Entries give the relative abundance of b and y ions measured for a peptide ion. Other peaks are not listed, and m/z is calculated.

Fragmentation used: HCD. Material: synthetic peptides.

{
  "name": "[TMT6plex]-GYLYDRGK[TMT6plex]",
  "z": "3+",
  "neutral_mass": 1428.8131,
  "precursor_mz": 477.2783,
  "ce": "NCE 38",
  "productMz": [287.192, 295.203, 352.716, 376.276, 433.297, 450.255, 490.790, 499.269, 563.339, 589.398, 704.425, 726.402, 841.429],
  "h": [0.20, 1.00, 0.36, 0.41, 0.67, 0.67, 0.06, 0.12, 0.72, 0.02, 0.03, 0.13, 0.29],
  "ann": ["b1", "y3^2", "y4^2", "y1", "y2", "b2", "y6^2", "b6^2", "b3", "y3", "y4", "b4", "b5"]
}

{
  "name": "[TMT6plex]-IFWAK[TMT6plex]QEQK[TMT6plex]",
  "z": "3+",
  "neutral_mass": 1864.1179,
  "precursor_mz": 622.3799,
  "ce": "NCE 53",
  "productMz": [343.254, 376.276, 490.323, 504.334, 633.377, 676.402, 747.439, 761.435],
  "h": [1.00, 0.31, 0.57, 0.15, 0.07, 0.13, 0.06, 0.05],
  "ann": ["b1", "y1", "b2", "y2", "y3", "b3", "b4", "y4"]
}

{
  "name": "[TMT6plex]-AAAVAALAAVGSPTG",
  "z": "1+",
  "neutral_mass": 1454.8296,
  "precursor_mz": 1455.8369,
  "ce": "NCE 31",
  "productMz": [274.140, 301.207, 372.244, 443.282, 517.262, 542.350, 613.387, 684.424, 797.508, 868.545, 939.582, 1038.651, 1095.672, 1182.704],
  "h": [0.07, 0.07, 0.11, 0.31, 0.02, 0.45, 0.58, 0.91, 0.90, 1.00, 0.93, 0.34, 0.18, 0.16],
  "ann": ["y3", "b1", "b2", "b3", "y6", "b4", "b5", "b6", "b7", "b8", "b9", "b10", "b11", "b12"]
}

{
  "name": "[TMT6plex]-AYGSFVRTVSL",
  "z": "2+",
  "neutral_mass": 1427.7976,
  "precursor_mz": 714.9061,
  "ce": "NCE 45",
  "productMz": [132.102, 219.134, 301.207, 464.271, 505.785, 521.292, 575.351, 608.324, 674.420, 755.393, 854.461, 965.541, 1128.605],
  "h": [0.13, 0.21, 0.79, 0.25, 0.12, 0.32, 0.05, 1.00, 0.04, 0.79, 0.22, 0.13, 0.05],
  "ann": ["y1", "y2", "b1", "b2", "b7^2", "b3", "y5", "b4", "y6", "b5", "b6", "y9", "y10"]
}

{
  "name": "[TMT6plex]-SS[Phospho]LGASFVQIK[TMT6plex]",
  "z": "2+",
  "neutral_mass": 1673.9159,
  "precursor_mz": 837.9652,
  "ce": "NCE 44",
  "productMz": [317.202, 376.276, 484.201, 489.360, 597.285, 617.418, 654.306, 716.487, 725.343, 863.555, 950.587, 1078.646],
  "h": [0.50, 1.00, 0.05, 0.45, 0.02, 0.32, 0.05, 0.11, 0.03, 0.06, 0.09, 0.06],
  "ann": ["b1", "y1", "b2", "y2", "b3", "y3", "b4", "y4", "b5", "y5", "y6", "y8"]
}

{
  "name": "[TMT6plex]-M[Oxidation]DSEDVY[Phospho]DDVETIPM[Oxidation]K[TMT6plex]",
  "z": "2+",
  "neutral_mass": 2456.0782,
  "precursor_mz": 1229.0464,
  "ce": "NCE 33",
  "productMz": [376.276, 377.206, 492.233, 523.311, 579.265, 620.364, 708.307, 733.448, 823.334, 834.496, 922.403, 963.538, 1062.607, 1177.634, 1280.459, 1395.486, 1494.554, 1535.690, 1623.597, 1634.759, 1724.645, 1837.729],
  "h": [0.23, 0.05, 0.14, 0.02, 0.03, 1.00, 0.06, 0.06, 0.14, 0.05, 0.07, 0.04, 0.05, 0.04, 0.06, 0.06, 0.03, 0.02, 0.03, 0.02, 0.02, 0.04],
  "ann": ["y1", "b1", "b2", "y2", "b3", "y3", "b4", "y4", "b5", "y5", "b6", "y6", "y7", "y8", "b8", "b9", "b10", "y10", "b11", "y11", "b12", "b13"]
}

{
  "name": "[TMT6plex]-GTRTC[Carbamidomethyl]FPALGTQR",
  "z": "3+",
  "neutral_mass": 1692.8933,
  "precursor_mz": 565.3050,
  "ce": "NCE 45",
  "productMz": [175.119, 272.674, 287.192, 303.178, 323.198, 371.714, 388.239, 403.213, 404.225, 461.247, 476.747, 525.274, 560.792, 574.331, 617.334, 645.368, 645.845, 696.369, 704.362, 742.421, 760.398, 805.419, 889.489, 952.487, 1049.540, 1120.577, 1150.567],
  "h": [1.00, 0.11, 0.11, 0.09, 0.06, 0.02, 0.12, 0.17, 0.05, 0.29, 0.25, 0.37, 0.47, 0.29, 0.09, 0.41, 0.11, 0.02, 0.02, 0.81, 0.29, 0.04, 0.16, 0.05, 0.13, 0.09, 0.11],
  "ann": ["y1", "b3^2", "b1", "y2", "b4^2", "y7^2", "b2", "b5^2", "y3", "y4", "b6^2", "b7^2", "b8^2", "y5", "b9^2", "y6", "b10^2", "b11^2", "y12^2", "y7", "b12^2", "b5", "y8", "b6", "b7", "b8", "y10"]
}

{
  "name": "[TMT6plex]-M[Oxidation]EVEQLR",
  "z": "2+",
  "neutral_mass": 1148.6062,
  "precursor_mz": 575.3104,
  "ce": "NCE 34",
  "productMz": [175.119, 416.262, 644.373, 773.415],
  "h": [1.00, 0.50, 0.25, 0.25],
  "ann": ["y1", "y3", "y5", "y6"]
}

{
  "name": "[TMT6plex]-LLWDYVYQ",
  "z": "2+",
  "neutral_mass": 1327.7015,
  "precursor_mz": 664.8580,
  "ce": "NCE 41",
  "productMz": [147.076, 310.140, 343.254, 456.338, 642.418, 757.445, 920.508, 1019.576],
  "h": [0.31, 0.13, 0.19, 0.20, 0.05, 1.00, 0.18, 0.03],
  "ann": ["y1", "y2", "b1", "b2", "b3", "b4", "b5", "b6"]
}

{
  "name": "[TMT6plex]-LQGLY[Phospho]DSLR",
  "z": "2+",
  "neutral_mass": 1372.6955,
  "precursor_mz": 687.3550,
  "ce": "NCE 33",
  "productMz": [175.119, 288.203, 343.254, 375.235, 471.313, 490.262, 516.232, 528.334, 641.418, 733.292, 846.376, 884.448, 903.397, 999.475, 1031.456, 1086.507, 1199.591],
  "h": [0.64, 0.13, 0.45, 1.00, 0.34, 0.03, 0.01, 0.08, 0.17, 0.04, 0.02, 0.04, 0.14, 0.31, 0.01, 0.07, 0.07],
  "ann": ["y1", "y2", "b1", "y3", "b2", "y4", "y8^2", "b3", "b4", "y5", "y6", "b5", "y7", "b6", "y8", "b7", "b8"]
}

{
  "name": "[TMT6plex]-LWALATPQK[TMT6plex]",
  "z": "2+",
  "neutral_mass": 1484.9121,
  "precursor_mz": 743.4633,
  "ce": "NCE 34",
  "productMz": [343.254, 376.276, 504.334, 529.334, 600.371, 601.387, 702.435, 713.455, 773.472, 784.492, 885.540, 886.556, 957.593, 1110.651, 1143.672],
  "h": [0.77, 0.24, 0.04, 0.33, 0.44, 1.00, 0.31, 0.32, 0.27, 0.28, 0.26, 0.22, 0.13, 0.02, 0.13],
  "ann": ["b1", "y1", "y2", "b2", "b3", "y3", "y4", "b4", "y5", "b5", "b6", "y6", "y7", "b8", "y8"]
}

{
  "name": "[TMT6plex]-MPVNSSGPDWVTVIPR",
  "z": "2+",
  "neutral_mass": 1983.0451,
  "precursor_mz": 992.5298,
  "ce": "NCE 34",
  "productMz": [175.119, 272.172, 361.211, 385.256, 458.263, 484.324, 557.332, 585.372, 671.375, 684.440, 758.407, 812.428, 845.439, 870.520, 902.460, 985.547, 1082.599, 1114.540, 1139.621, 1226.653, 1300.619, 1313.685, 1399.688, 1427.728, 1500.735, 1526.796, 1599.804, 1623.849, 1712.888],
  "h": [0.05, 0.20, 1.00, 0.10, 0.05, 0.04, 0.10, 0.10, 0.11, 0.05, 0.07, 0.10, 0.06, 0.57, 0.09, 0.01, 0.08, 0.24, 0.10, 0.09, 0.03, 0.12, 0.03, 0.11, 0.02, 0.02, 0.03, 0.42, 0.02],
  "ann": ["y1", "y2", "b1", "y3", "b2", "y4", "b3", "y5", "b4", "y6", "b5", "y15^2", "b6", "y7", "b7", "y8", "y9", "b9", "y10", "y11", "b10", "y12", "b11", "y13", "b12", "y14", "b13", "y15", "b14"]
}